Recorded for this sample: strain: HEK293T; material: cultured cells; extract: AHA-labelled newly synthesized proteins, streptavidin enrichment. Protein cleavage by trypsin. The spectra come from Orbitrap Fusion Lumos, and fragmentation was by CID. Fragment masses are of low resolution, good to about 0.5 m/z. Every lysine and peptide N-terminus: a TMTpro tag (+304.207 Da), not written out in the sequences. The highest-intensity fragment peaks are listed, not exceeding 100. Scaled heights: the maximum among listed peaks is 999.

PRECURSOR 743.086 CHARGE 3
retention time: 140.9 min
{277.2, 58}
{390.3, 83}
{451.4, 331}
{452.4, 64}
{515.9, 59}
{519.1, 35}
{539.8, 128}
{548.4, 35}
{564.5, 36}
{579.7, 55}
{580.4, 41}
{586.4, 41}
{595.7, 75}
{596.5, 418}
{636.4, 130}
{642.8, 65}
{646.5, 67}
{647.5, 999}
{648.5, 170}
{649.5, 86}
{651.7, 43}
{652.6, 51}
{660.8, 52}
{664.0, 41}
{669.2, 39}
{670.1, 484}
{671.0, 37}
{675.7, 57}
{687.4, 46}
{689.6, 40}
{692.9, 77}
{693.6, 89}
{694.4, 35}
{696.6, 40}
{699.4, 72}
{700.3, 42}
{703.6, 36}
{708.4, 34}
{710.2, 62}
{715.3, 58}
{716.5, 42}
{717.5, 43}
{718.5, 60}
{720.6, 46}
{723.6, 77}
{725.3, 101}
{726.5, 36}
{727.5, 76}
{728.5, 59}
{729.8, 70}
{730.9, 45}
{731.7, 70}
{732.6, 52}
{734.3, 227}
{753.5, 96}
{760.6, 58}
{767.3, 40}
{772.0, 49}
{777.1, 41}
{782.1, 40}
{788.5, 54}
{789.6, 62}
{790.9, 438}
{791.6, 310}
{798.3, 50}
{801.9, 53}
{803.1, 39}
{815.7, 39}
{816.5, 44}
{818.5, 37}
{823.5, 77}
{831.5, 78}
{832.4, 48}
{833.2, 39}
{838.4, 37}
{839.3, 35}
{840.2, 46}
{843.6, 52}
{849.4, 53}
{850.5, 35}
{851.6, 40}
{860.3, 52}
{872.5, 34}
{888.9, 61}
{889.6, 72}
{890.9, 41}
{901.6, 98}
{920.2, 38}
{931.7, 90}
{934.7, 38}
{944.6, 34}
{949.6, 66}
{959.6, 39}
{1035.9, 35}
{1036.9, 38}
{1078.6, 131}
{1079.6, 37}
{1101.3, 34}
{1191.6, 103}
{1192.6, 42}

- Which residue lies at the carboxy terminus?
  Lysine, i.e. K.

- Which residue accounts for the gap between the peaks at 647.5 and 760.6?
  Measured gap 113.1 versus residue mass 113.1: a match to leucine or isoleucine (L/I).

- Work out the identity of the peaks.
  451.4	y1 +K
647.5	y3 +PV
760.6	y4 +I
889.6	y5 +E
753.5	b4
1078.6	b7 +PVE
539.8	b7++
1191.6	b8 +L
596.5	b8++
670.1	b9++ +F
734.3	b10++ +E
790.9	b11++ +I
931.7	b6-H2O
648.5	y3 iso1
1079.6	b7 iso1
1192.6	b8 iso1

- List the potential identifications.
  FDADPVELFEIPVK (prob. 0.99)

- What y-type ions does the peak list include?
  y1, y3, y4 and y5.